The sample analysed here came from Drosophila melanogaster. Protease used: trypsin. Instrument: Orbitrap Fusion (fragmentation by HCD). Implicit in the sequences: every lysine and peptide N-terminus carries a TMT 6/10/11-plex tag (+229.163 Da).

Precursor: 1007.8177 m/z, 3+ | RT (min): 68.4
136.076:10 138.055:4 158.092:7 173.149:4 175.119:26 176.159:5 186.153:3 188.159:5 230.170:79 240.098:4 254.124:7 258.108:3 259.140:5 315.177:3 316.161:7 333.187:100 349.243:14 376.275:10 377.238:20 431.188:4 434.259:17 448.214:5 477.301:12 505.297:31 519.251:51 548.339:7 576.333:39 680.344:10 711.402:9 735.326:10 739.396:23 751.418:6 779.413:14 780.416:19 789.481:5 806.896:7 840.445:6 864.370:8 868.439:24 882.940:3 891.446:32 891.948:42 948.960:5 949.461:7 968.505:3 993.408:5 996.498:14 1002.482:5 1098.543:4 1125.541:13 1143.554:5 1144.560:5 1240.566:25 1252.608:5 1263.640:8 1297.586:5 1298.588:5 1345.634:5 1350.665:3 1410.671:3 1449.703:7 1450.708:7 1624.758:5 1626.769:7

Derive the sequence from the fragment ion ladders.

The 3+ precursor at m/z 1007.8177 corresponds to a neutral mass of 3020.431 Da.

Series: y; read from: C-terminus; start: water plus a proton (19.018):
y1 175.119: +156.101 = R
y3 333.187: +158.068 = a gap (could be A + S, or G + T, in either order)
y4 448.214: +115.027 = D
y5 519.251: +71.037 = A
y7 735.326: +216.075 = a gap (could be C + L/I, or D + T, or E + S, in either order)
y8 864.370: +129.044 = E
y9 993.408: +129.038 = E
y10 1350.665: +357.257 = K(+229.16)
Between the last y ion and the whole peptide (MH+): 1670.77 = an open gap

Reading from the N-terminal end, the b series starts at a proton (1.007):
b1 377.238: +376.231 = F with the terminal +229.16
b2 434.259: +57.021 = G
b3 505.297: +71.038 = A
b4 576.333: +71.036 = A
b5 739.396: +163.063 = Y
b6 868.439: +129.043 = E
b7 996.498: +128.059 = Q
b8 1125.541: +129.043 = E
b9 1240.566: +115.025 = D
b10 1297.586: +57.020 = G
b11 1410.671: +113.085 = L/I

b 1410.671 plus y 1350.665 differs from the neutral mass plus two protons by 261.11 = a gap (could be F + N, in either order)

These steps get as far as FGAAYEQEDGL<gap 261.11>KEE<gap 216.075>AD<gap 158.068>R, leaving the gaps open. L is written for L/I.

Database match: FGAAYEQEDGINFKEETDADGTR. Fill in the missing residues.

NF weighs 261.111, for the gap of 261.11.
TD weighs 216.075, for the gap of 216.075.
GT weighs 158.069, for the gap of 158.068.
The peptide's calculated mass is 3020.441 Da.

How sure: 0.99
Peak annotations: 333.187 = y3, 230.170 = intact tag, 519.251 = y5, 891.948 = y14^2+ 13C, 576.333 = b4, 891.446 = y14^2+, 505.297 = b3, 175.119 = y1, 1240.566 = b9, 868.439 = b6, 739.396 = b5, 377.238 = b1, 434.259 = b2, 996.498 = b7, 349.243 = a1, 1125.541 = b8, 477.301 = a3, 735.326 = y7, 136.076 = imm(Y), 711.402 = a5, 864.370 = y8, 158.092 = y1-NH3, 548.339 = a4, 316.161 = y3-NH3, 949.461 = y15^2+ 13C, 840.445 = a6, 993.408 = y9, 1298.588 = b10 13C, 448.214 = y4, 1297.586 = b10, 259.140 = y2-NH3, 948.960 = y15^2+, 240.098 = internal EQ-H2O, 431.188 = y4-NH3, 315.177 = y3-H2O, 882.940 = y14-NH3^2+, 1410.671 = b11, 1350.665 = y10, 258.108 = internal EQ, 968.505 = a7